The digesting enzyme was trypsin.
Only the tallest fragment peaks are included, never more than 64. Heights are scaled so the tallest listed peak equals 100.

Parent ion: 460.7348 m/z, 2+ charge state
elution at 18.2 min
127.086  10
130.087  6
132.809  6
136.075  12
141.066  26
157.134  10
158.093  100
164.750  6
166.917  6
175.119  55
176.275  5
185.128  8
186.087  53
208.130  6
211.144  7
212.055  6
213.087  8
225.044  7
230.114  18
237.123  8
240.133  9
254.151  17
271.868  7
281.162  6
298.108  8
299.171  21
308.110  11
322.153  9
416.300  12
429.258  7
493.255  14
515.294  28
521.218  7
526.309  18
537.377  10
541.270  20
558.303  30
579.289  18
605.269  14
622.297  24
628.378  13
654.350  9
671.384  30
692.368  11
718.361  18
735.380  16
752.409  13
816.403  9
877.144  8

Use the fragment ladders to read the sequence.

Since the precursor at m/z 460.7348 has charge 2+, its neutral mass is 919.455 Da.

The y ladder begins at 19.018 (water plus a proton) and is read from the C-terminus:
y1 175.119: +156.101 = R
y2 322.153: +147.034 = M(+15.99)
y3 493.255: +171.102 = K(+43.01)
y4 622.297: +129.042 = E
y5 735.380: +113.083 = L/I
What is left from the last y ion to MH+: 185.08 = a gap (could be A + N, or G + Q, in either order)

b ladder, read from the N-terminal end, beginning with a proton (1.007):
b2 186.087: +185.080 = a gap (could be A + N, or G + Q, in either order)
b3 299.171: +113.084 = L/I

Combined: [185.080 Da]LEK[Carbamyl]M[Oxidation]R. These steps give only the mass of each gap. Leu and Ile weigh the same, so both are written L.

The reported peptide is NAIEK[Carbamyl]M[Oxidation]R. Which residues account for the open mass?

185.080 Da is NA, whose residues add up to 185.080.
Peptide mass: 919.455 Da (calculated).

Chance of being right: 90%
Fragment assignments: 175.119 -> y1, 322.153 -> y2, 493.255 -> y3, 622.297 -> y4, 735.380 -> y5, 186.087 -> b2, 299.171 -> b3, 429.258 -> y3-CH4SO, 558.303 -> y4-CH4SO, 605.269 -> y4-NH3, 671.384 -> y5-CH4SO, 718.361 -> y5-NH3, 281.162 -> b3-H2O, 158.093 -> a2, 157.134 -> int. AI-CO, 185.128 -> int. AI